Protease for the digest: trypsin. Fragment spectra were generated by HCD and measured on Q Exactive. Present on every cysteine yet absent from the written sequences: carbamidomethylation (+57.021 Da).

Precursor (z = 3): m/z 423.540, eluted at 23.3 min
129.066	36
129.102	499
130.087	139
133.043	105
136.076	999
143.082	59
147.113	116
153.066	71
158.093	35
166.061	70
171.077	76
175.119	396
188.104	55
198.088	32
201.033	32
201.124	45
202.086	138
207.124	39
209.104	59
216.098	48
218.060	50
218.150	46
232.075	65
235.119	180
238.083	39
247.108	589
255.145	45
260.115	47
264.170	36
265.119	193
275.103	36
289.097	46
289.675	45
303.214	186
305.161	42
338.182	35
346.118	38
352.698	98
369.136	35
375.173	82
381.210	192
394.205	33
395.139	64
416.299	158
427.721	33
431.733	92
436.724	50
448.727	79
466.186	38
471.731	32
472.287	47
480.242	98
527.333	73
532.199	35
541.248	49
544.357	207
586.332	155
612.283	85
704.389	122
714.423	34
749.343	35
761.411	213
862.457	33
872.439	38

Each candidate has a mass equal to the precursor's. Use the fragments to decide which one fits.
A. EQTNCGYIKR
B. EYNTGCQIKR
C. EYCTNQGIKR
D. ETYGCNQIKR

B, sequence EYNTGCQIKR.

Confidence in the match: very high
Peaks accounted for: y1 +R 175.119, y2 +K 303.214, y3 +I 416.299, y4 +Q 544.357, y5 +C 704.389, y5(2+) 352.698, y6 +G 761.411, y6(2+) 381.210, y7 +T 862.457, y7(2+) 431.733, y1-17 158.093, y4-17 527.333, y4-17(2+) 264.170, y8-17(2+) 480.242, b2-18 275.103, a2 265.119, int(NT-28) 188.104, int(NT-18) 198.088, int(NT) 216.098, int(GC) 218.060, int(CQ) 289.097, int(GCQ) 346.118, immonium C(cam) 133.043, immonium Y 136.076